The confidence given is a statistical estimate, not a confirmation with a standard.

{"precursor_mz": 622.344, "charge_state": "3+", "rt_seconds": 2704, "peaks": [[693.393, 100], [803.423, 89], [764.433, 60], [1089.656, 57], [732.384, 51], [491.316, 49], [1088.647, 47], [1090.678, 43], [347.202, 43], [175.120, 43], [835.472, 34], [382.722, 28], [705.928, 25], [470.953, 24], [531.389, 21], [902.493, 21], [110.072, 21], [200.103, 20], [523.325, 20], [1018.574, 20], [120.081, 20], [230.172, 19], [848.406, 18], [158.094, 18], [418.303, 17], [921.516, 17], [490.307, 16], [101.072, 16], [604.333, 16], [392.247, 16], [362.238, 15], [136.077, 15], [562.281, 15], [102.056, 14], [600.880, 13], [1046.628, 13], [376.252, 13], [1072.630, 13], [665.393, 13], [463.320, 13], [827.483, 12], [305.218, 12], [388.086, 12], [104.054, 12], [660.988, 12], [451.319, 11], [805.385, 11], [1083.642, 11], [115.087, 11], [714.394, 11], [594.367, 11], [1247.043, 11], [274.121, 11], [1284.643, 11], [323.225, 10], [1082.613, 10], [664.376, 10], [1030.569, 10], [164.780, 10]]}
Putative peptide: (tmtpro)-SVMAAAQVAGLNC(cam)LR (prob. 0.99)
Calculated mass: 1863.9984 Da; Matched intensity: 44%; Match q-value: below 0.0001; Protein match: Heat shock 70 kDa protein 4L (Hspa4l, P48722); Protein's organism: Mus musculus; Precursor neutral mass: 1864.010 Da; Order not fixed by the main ion series: M3-A4, G10-L11, N12-L14
Assignments: 175.120 is y1, 562.281 is y4, 732.384 is y6, 803.423 is y7, 902.493 is y8, 392.247 is b1, 491.316 is b2, 693.393 is b4, 764.433 is b5, 835.472 is b6, 158.094 is y1-NH3, 463.320 is a2, 594.367 is a3, 200.103 is int(AQ), 274.121 is int(C(cam)L), 101.072 is imm Q, 104.054 is imm M, 305.218 is tag ion
Probable second peptide in the scan: (tmtpro)-GQNEDPGSLLTQFR/3 at m/z 622.66, with 664.376 is y5, 848.406 is b5, 921.516 is y8, 1018.574 is y9

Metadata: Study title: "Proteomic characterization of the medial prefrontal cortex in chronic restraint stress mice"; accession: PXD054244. Sample species: Mus musculus. Conditions of this sample: material: medial prefrontal cortex. The enzyme used for digestion was trypsin. The data come from Orbitrap Fusion Lumos.